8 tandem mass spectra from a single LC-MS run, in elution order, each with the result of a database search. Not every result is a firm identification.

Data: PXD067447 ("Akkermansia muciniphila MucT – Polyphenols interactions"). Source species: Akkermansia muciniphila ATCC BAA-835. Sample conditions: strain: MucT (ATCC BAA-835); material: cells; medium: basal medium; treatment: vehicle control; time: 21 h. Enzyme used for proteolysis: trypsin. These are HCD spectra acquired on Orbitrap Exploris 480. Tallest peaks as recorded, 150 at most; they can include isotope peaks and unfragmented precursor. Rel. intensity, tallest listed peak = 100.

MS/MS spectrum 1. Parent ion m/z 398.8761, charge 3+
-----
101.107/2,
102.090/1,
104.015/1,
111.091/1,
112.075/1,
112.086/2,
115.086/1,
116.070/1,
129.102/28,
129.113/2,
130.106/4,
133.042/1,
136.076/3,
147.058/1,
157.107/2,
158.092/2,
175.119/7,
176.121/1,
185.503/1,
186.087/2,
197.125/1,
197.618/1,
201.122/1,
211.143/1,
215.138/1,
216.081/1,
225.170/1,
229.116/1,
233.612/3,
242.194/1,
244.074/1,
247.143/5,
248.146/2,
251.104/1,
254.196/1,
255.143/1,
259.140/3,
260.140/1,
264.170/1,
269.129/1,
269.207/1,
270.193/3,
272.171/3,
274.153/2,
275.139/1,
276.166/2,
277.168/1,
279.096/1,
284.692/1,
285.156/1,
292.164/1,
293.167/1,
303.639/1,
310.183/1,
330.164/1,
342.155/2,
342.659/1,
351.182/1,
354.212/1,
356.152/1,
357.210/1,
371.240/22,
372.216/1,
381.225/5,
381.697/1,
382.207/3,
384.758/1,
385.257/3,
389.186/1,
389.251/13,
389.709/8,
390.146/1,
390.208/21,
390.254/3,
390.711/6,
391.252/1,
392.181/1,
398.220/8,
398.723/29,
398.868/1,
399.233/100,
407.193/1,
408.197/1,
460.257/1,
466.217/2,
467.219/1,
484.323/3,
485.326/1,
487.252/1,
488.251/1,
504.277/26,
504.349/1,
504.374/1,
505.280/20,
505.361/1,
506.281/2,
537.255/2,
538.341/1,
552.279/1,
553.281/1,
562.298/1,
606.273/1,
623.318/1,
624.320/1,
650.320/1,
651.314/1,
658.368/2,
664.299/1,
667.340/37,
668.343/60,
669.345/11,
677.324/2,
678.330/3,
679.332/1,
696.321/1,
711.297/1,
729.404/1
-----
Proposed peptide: GRHDAC[Propionamide]VLPR 0.40
Precursor neutral mass: 1193.606 Da
Annotation: y1 175.119, y2 272.171, y3 385.257, y4 484.323, y5 658.368, y6 729.404, b3 351.182, b4 466.217, b4^2 233.612, b5 537.255, b5^2 269.129, b6 711.297, b6^2 356.152, y1-H2O 157.107, y1-NH3 158.092, y2-NH3 255.143, R-NH3 immonium 112.086, R immonium 129.113, y1 iso1 176.121, b4 iso1 467.219, y4 iso1 485.326

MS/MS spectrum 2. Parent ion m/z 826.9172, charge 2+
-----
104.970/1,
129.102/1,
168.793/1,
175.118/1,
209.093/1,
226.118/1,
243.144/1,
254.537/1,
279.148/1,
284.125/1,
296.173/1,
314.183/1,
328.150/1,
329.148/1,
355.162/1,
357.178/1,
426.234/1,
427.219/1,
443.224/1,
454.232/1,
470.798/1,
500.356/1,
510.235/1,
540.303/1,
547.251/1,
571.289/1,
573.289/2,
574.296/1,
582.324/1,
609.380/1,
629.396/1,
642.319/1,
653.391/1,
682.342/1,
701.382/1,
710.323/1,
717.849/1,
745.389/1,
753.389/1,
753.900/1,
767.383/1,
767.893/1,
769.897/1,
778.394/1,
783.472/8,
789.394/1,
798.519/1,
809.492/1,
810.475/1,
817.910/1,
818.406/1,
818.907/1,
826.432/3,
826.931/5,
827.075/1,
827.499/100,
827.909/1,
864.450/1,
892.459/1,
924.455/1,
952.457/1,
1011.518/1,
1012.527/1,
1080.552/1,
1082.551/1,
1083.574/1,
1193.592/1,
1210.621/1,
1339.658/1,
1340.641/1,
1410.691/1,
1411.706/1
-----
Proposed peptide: NKAEQAFYKPGEAVT 0.99
Elemental formula: C74H113N19O24
Bonds covered: 12 of 14
Protein's organism: Akkermansia muciniphila
Precursor neutral mass: 1651.820 Da
Annotation: y6 573.289, y7 701.382, y8 864.450, y9 1011.518, y10 1082.551, y11 1210.621, y12 1339.658, y13 1410.691, y14^2 769.897, b2 243.144, b3 314.183, b4 443.224, b5 571.289, b6 642.319, b7 789.394, b8 952.457, b9 1080.552, b12^2 682.342, b13^2 717.849, b14^2 767.383, y11-NH3 1193.592, b2-NH3 226.118, b3-H2O 296.173, a8 924.455, precursor-H2O^2 817.910, precursor-NH3^2 818.406, int. PGE 284.125, int. AEQ 329.148, int. PGEA 355.162, int. GEAV 357.178, int. PGEAV 454.232, int. QAFY 510.235, y6 iso1 574.296, precursor-NH3^2 iso1 818.907, y9 iso1 1012.527, y13 iso1 1411.706

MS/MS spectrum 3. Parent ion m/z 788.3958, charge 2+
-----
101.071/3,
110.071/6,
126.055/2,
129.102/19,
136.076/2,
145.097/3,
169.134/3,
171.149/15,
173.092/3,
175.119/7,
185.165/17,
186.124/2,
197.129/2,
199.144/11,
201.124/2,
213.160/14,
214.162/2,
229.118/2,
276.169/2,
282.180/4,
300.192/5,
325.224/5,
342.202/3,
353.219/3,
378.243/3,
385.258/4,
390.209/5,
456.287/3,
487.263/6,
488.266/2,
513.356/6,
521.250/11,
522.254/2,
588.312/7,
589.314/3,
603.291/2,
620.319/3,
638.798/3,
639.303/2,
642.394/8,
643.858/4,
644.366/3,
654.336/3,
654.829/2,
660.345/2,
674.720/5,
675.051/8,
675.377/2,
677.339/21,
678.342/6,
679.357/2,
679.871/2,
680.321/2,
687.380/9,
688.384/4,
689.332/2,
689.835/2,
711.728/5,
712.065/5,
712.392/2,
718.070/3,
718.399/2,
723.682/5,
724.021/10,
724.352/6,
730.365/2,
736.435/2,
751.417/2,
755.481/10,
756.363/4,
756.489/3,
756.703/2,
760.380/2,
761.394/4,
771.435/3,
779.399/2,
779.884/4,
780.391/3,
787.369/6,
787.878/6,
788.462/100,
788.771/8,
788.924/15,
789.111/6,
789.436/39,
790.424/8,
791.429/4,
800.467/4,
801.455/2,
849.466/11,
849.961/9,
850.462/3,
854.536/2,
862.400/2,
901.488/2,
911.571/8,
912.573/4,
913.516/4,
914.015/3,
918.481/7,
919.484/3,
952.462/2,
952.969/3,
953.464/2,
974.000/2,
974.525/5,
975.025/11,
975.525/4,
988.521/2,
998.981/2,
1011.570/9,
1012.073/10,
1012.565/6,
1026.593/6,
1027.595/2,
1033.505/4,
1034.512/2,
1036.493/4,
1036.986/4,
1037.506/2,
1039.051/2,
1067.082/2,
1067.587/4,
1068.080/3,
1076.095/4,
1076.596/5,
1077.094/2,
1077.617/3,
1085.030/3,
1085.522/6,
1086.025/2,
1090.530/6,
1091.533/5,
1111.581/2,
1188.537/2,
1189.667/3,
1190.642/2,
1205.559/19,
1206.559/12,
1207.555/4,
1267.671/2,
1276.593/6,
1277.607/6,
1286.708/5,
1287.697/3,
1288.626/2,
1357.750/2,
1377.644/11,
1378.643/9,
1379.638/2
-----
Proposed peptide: VVTAN[Deamidated]GDQLGVMNTR 0.99
Elemental formula: C64H110N20O24S
Bonds covered: 13 of 14
Protein's organism: Akkermansia muciniphila
Precursor neutral mass: 1574.777 Da
Annotation: y1 175.119, y2 276.169, y3 390.209, y4 521.250, y5 620.319, y6 677.339, y7 790.424, y8 918.481, y9 1033.505, y10 1090.530, y11 1205.559, y12 1276.593, y12^2 638.798, y13 1377.644, y13^2 689.332, b2 199.144, b3 300.192, y11-NH3 1188.537, y13-H2O^2 680.321, b3-H2O 282.180, b4-H2O 353.219, a2 171.149, precursor-NH3^2 779.884, Q immonium 101.071, y4 iso1 522.254, y12^2 iso1 639.303, y6 iso1 678.342, y13^2 iso1 689.835, precursor-NH3^2 iso1 780.391, y7 iso1 791.429, y8 iso1 919.484, y9 iso1 1034.512, y10 iso1 1091.533, y11 iso1 1206.559, y11 iso2 1207.555, y13 iso1 1378.643, y13 iso2 1379.638

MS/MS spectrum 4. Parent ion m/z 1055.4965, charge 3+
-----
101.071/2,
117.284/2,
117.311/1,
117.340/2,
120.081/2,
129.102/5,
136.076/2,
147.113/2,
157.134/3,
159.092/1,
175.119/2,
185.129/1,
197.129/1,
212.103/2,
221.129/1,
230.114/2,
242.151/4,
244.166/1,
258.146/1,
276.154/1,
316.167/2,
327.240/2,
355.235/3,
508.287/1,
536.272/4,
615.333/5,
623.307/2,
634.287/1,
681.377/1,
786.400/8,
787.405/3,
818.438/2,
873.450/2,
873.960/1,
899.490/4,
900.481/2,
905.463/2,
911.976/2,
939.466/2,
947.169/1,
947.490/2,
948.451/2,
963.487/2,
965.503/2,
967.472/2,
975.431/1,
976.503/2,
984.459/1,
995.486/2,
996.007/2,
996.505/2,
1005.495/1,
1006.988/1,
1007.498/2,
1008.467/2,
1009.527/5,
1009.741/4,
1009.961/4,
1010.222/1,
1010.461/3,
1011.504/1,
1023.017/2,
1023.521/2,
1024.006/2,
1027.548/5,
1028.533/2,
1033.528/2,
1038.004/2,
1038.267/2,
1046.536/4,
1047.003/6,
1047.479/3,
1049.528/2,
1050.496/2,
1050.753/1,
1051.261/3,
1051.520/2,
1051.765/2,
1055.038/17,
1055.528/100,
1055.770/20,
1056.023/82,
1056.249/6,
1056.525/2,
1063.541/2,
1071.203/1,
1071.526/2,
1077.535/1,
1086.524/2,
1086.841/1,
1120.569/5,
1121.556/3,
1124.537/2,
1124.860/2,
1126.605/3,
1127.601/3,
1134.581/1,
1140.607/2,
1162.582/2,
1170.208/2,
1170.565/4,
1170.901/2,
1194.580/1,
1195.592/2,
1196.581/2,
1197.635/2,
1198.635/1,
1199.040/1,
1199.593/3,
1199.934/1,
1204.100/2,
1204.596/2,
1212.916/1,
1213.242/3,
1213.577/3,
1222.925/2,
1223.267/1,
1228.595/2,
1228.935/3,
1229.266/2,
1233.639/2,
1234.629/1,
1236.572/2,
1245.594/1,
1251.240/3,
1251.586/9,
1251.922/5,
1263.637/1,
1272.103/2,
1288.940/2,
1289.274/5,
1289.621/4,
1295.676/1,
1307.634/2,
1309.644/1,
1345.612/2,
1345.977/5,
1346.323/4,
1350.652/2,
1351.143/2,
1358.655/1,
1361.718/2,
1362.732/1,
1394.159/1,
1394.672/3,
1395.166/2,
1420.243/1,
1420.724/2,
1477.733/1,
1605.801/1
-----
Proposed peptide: GATFSSAALDEASHEEDFTAVQIGNPIEEK selected as M+1 0.90
Elemental formula: C136H207N35O52
Bonds covered: 13 of 29
Protein's organism: Akkermansia muciniphila
Precursor neutral mass: 3163.468 Da (M+1 peak)
Annotation: y1 147.113, y2 276.154, y5 615.333, y7 786.400, y8 899.490, y9 1027.548, y10 1126.605, y11 1197.635, y25^2 1350.652, y26^2 1394.159, b3 230.114, b11 1050.496, b14 1345.612, y1-H2O 129.102, y2-H2O 258.146, y9-H2O 1009.527, b3-H2O 212.103, a2 101.071, F immonium 120.081, y7 iso1 787.405, y10 iso1 1127.601, y11 iso1 1198.635, y25^2 iso1 1351.143, y26^2 iso1 1394.672, y26^2 iso2 1395.166

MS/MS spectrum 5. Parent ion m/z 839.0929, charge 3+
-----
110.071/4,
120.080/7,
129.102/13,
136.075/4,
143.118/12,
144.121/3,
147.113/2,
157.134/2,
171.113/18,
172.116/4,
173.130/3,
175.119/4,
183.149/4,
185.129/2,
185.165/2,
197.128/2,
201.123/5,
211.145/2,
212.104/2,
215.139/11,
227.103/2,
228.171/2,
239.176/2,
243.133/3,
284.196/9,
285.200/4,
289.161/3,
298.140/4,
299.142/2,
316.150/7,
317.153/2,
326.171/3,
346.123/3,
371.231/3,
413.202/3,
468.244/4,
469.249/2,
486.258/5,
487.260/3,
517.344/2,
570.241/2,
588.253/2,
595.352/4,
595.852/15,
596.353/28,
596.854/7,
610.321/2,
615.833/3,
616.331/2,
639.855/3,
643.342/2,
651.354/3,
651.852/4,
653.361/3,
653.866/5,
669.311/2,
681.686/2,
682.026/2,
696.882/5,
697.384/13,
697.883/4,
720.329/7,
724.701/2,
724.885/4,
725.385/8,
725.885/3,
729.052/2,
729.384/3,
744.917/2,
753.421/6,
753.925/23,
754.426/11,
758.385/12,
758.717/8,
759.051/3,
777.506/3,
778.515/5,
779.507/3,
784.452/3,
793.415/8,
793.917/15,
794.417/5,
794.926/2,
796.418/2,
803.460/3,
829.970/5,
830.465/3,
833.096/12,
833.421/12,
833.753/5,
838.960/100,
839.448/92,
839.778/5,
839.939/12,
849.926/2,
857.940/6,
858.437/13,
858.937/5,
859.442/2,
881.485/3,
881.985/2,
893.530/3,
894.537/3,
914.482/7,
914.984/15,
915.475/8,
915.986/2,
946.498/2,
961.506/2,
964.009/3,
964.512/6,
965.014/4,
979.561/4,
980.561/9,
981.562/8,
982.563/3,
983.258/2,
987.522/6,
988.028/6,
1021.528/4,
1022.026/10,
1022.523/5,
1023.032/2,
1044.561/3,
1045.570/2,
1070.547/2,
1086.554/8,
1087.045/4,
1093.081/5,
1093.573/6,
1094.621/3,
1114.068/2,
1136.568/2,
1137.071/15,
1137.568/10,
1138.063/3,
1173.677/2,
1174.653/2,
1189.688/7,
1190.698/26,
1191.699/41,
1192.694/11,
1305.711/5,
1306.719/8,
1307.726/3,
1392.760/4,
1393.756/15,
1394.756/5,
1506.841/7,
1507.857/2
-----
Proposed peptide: EITEDVLEHFAPVIFREAENR selected as M+1 0.90
Elemental formula: C112H172N30O36
Bonds covered: 11 of 20
Protein's organism: Akkermansia muciniphila
Precursor neutral mass: 2514.257 Da (M+1 peak)
Annotation: y1 175.119, y2 289.161, y10^2 615.833, y11^2 651.354, y12^2 724.885, y13^2 793.415, y14^2 857.940, y15^2 914.482, y16^2 964.009, y17^2 1021.528, y19^2 1136.568, b2 243.133, b5 588.253, b3-H2O 326.171, b5-H2O 570.241, b6-H2O 669.311, a2 215.139, H immonium 110.071, F immonium 120.080, y10^2 iso1 616.331, y11^2 iso1 651.852, y12^2 iso1 725.385, y12^2 iso2 725.885, y13^2 iso1 793.917, y13^2 iso2 794.417, y13^2 iso3 794.926, y14^2 iso1 858.437, y14^2 iso2 858.937, y14^2 iso3 859.442, y15^2 iso1 914.984, y16^2 iso1 964.512, y16^2 iso2 965.014, y17^2 iso1 1022.026, y17^2 iso2 1022.523, y17^2 iso3 1023.032, y19^2 iso1 1137.071, y19^2 iso2 1137.568, y19^2 iso3 1138.063

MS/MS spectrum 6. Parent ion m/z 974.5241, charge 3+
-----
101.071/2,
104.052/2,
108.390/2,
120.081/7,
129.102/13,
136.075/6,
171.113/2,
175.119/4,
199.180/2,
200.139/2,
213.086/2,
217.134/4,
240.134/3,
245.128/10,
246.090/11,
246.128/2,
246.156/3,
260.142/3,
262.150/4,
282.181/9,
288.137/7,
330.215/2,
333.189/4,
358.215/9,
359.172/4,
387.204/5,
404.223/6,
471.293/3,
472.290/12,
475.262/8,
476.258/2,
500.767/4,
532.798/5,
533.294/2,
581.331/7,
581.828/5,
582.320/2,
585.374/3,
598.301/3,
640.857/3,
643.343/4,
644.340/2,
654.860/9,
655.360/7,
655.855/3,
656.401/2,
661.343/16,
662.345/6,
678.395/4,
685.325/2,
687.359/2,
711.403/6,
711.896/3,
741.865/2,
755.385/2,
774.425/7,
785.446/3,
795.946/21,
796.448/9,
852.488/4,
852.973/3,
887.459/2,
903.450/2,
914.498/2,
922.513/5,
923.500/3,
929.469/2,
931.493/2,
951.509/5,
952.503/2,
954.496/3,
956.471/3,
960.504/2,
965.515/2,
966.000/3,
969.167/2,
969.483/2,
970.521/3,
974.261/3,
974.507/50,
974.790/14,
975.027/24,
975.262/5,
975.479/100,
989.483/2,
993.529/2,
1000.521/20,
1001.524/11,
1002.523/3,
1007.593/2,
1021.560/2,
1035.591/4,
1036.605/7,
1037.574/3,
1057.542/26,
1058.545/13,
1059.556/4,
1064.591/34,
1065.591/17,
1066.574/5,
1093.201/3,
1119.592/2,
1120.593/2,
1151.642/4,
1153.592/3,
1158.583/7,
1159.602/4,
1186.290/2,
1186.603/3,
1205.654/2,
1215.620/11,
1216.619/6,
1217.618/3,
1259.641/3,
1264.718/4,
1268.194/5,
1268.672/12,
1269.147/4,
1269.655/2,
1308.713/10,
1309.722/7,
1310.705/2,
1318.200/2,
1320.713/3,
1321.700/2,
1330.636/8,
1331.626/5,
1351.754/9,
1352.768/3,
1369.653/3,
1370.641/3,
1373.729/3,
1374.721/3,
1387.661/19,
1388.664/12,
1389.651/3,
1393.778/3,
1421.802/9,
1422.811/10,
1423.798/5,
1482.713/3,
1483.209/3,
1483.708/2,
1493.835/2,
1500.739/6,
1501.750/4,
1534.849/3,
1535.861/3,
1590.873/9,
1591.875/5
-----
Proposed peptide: LC[Propionamide]VPDRPVIPFIIGDGTGPEIWAAASR 0.40
Precursor neutral mass: 2920.550 Da
Annotation: y1 175.119, y2 262.150, y3 333.189, y4 404.223, y5 475.262, y6 661.343, y7 774.425, y9 1000.521, y9^2 500.767, y10 1057.542, y11 1158.583, y12 1215.620, y13 1330.636, y14 1387.661, y15 1500.739, y18^2 929.469, b2 288.137, b3 387.204, b6 755.385, b8 951.509, b8^2 476.258, b9 1064.591, b9^2 532.798, b10^2 581.331, b11 1308.713, b11^2 654.860, b12 1421.802, b12^2 711.403, y2-NH3 245.128, y14-H2O 1369.653, y14-H2O^2 685.325, y15-H2O^2 741.865, b25-H2O^2 1321.700, a2 260.142, int. IG 171.113, int. PD 213.086, int. IPF 358.215, int. IPFI 471.293, int. PFIIGD 643.343, int. PDRPVI 678.395, F immonium 120.081, b10^2 iso1 581.828, int. PFIIGD iso1 644.340, b11^2 iso1 655.360, y6 iso1 662.345, y9 iso1 1001.524, y9 iso2 1002.523, y10 iso1 1058.545, y10 iso2 1059.556, b9 iso1 1065.591, y12 iso1 1216.619, y12 iso2 1217.618, b11 iso1 1309.722, y14 iso1 1388.664, b12 iso1 1422.811, y15 iso1 1501.750

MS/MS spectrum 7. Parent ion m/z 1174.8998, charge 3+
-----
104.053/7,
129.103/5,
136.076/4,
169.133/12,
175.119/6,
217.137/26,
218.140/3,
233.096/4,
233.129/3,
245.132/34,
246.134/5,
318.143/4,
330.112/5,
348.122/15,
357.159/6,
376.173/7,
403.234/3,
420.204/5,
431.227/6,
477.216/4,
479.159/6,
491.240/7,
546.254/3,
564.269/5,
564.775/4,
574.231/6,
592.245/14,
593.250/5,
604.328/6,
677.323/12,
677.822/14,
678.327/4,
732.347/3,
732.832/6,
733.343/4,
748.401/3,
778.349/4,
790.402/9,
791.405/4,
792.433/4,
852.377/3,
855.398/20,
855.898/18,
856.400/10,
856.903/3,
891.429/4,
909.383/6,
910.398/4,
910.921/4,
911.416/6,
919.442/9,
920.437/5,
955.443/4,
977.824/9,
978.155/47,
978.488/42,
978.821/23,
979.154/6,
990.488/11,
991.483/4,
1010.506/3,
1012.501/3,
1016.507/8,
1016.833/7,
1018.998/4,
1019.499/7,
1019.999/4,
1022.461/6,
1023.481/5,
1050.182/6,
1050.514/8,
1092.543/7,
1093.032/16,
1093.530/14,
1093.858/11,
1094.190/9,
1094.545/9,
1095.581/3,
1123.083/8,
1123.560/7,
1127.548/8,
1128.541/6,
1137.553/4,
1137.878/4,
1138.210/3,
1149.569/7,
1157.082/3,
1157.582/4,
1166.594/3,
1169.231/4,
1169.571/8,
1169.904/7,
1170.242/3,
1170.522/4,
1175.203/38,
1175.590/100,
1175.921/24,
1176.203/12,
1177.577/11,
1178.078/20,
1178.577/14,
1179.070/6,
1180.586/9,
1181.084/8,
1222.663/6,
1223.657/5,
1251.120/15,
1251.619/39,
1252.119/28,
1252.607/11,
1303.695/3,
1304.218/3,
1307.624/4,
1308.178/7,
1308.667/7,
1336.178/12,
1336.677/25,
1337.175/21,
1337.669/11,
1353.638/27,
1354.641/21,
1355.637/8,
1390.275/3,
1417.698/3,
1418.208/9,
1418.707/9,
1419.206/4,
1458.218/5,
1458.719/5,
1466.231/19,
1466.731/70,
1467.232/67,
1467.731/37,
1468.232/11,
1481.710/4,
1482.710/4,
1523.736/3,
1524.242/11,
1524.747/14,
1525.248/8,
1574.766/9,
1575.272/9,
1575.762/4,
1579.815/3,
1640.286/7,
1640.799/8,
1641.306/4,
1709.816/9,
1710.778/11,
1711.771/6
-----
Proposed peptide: LMMTDPYGIFGIFKAQPMQPEHAEWLAAC[Propionamide]R 0.75
Precursor neutral mass: 3521.678 Da
Annotation: y1 175.119, y3 420.204, y4 491.240, y5 604.328, y6 790.402, y7 919.442, y8 990.488, y9 1127.548, y9^2 564.269, y11 1353.638, y11^2 677.323, y12 1481.710, y14 1709.816, y14^2 855.398, y17^2 1018.998, y18^2 1092.543, y20^2 1177.577, y21^2 1251.120, y23^2 1336.178, y24^2 1417.698, y25^2 1466.231, y26^2 1523.736, y28^3 1093.530, b2 245.132, b3 376.173, b4 477.216, b5 592.245, b7 852.377, b8 909.383, b9 1022.461, y12-H2O^2 732.347, y12-NH3^2 732.832, y15-NH3^2 910.921, b5-H2O 574.231, b18-H2O^2 1012.501, a2 217.137, precursor-NH3^3 1169.231, int. MT 233.096, int. PYG 318.143, int. MTD-H2O 330.112, int. MTD 348.122, int. QPM 357.159, int. PYGI 431.227, M immonium 104.053, Y immonium 136.076, a2 iso1 218.140, b2 iso1 246.134, y9^2 iso1 564.775, b5 iso1 593.250, y11^2 iso1 677.822, y11^2 iso2 678.327, y6 iso1 791.405, y14^2 iso1 855.898, y14^2 iso2 856.400, y14^2 iso3 856.903, y15-NH3^2 iso1 911.416, y8 iso1 991.483, y17^2 iso1 1019.499, y17^2 iso2 1019.999, y28^3 iso1 1093.858, y28^3 iso2 1094.190, precursor-NH3^3 iso1 1169.571, precursor-NH3^3 iso2 1169.904, precursor-NH3^3 iso3 1170.242, y20^2 iso1 1178.078, y20^2 iso2 1178.577, y20^2 iso3 1179.070, y21^2 iso1 1251.619, y21^2 iso2 1252.119, y23^2 iso1 1336.677, y23^2 iso2 1337.175, y23^2 iso3 1337.669, y11 iso1 1354.641, y11 iso2 1355.637, y24^2 iso1 1418.208, y24^2 iso2 1418.707, y24^2 iso3 1419.206, y12 iso1 1482.710

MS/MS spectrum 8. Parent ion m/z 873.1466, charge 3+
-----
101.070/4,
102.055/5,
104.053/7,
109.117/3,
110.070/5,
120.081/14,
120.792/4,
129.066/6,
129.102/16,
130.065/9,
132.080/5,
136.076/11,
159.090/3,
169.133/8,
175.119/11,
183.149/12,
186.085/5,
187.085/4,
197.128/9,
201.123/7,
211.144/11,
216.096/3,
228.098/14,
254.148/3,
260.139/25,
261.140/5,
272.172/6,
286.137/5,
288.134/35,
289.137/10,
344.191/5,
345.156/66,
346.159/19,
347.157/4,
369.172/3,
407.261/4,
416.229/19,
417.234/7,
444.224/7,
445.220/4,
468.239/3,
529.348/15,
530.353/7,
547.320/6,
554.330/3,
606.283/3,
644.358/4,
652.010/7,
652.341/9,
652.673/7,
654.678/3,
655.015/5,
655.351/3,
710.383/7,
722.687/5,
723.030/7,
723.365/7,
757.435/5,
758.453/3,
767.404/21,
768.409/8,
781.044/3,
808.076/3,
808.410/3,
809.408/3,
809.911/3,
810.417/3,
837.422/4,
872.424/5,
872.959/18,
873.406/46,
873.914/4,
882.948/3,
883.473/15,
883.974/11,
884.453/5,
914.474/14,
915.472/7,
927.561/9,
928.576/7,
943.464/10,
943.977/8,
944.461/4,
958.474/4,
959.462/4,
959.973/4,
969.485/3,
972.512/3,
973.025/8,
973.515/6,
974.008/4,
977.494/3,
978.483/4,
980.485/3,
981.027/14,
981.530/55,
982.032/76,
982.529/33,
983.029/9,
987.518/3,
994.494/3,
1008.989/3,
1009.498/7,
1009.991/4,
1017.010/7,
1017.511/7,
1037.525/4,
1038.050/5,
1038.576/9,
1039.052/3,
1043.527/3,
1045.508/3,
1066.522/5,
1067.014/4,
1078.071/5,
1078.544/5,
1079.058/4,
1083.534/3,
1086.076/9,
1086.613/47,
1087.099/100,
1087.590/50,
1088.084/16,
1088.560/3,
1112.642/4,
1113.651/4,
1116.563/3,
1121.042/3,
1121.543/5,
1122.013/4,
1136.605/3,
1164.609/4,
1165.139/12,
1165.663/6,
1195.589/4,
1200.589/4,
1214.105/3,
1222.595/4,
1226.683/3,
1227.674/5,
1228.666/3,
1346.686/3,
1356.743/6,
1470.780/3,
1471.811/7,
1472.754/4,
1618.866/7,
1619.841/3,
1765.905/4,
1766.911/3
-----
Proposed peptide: TWGVPLPVFFDEDGKAVLDAALVR selected as M+2 0.85
Elemental formula: C123H187N29O34
Bonds covered: 11 of 23
Protein's organism: Akkermansia muciniphila
Precursor neutral mass: 2616.418 Da (M+2 peak)
Annotation: y1 175.119, y5 529.348, y9 927.561, y13 1356.743, y15 1618.866, y16 1765.905, y16^2 883.473, y18^2 981.530, y19^2 1038.050, b2 288.134, b3 345.156, b4 444.224, y18-H2O^2 972.512, y18-NH3^2 973.025, y20-NH3^2 1078.071, b18-H2O^2 977.494, a2 260.139, a4 416.229, int. GVP 254.148, int. PLPVF 554.330, E immonium 102.055, F immonium 120.081, W immonium 159.090, a2 iso1 261.140, b2 iso1 289.137, b3 iso1 346.159, a4 iso1 417.234, y5 iso1 530.353, y16^2 iso1 883.974, y18^2 iso1 982.032, y18^2 iso2 982.529, y18^2 iso3 983.029, y16 iso1 1766.911